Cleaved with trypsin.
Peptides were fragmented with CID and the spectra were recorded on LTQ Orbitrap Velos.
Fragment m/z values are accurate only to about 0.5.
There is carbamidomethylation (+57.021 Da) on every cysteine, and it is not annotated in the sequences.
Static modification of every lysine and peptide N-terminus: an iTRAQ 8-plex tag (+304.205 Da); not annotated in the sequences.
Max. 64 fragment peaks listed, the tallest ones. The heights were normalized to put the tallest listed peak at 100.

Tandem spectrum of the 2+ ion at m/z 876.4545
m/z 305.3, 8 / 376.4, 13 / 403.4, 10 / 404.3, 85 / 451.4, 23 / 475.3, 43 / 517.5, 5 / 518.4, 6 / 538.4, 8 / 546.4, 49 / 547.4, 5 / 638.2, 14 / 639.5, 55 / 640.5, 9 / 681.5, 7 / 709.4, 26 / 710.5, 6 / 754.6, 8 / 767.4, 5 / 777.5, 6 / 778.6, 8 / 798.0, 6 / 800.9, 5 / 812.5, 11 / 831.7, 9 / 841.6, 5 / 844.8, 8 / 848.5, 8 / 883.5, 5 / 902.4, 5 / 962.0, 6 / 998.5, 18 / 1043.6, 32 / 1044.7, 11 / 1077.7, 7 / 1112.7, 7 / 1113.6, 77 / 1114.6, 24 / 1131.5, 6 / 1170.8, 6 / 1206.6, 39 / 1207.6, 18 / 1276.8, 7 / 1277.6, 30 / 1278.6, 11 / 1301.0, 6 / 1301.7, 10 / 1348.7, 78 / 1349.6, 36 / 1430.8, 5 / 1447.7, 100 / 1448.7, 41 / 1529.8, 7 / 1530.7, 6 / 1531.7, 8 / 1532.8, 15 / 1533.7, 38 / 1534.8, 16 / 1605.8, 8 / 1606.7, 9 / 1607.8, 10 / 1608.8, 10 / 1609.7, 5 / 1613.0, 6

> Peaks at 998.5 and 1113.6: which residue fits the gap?
The gap equals 115.1 and corresponds to aspartate (D), which has a residue mass of 115.0.

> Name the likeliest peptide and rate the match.
VAAYCEDTSK [99%]

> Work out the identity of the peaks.
b1 at 404.3; y9 at 1348.7; b7 at 1113.6; y3 at 639.5; b3 at 546.4; b2 at 475.3; y7 at 1206.6; y9 isotope at 1349.6; y6 at 1043.6; y8 at 1277.6; b4 at 709.4; b7 isotope at 1114.6; y1 at 451.4; b6 at 998.5; y7 isotope at 1207.6; a1 at 376.4; y8 isotope at 1278.6; y6 isotope at 1044.7; b9 at 1301.7; y3 isotope at 640.5; y4 at 754.6; y2 at 538.4; a4 at 681.5; b4 isotope at 710.5; a3 at 518.4; b3 isotope at 547.4; y5 at 883.5; a5 at 841.6

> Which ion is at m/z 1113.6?
That peak, m/z 1113.6, is b7: the first 7 residues (VAAYCED), charge 1+.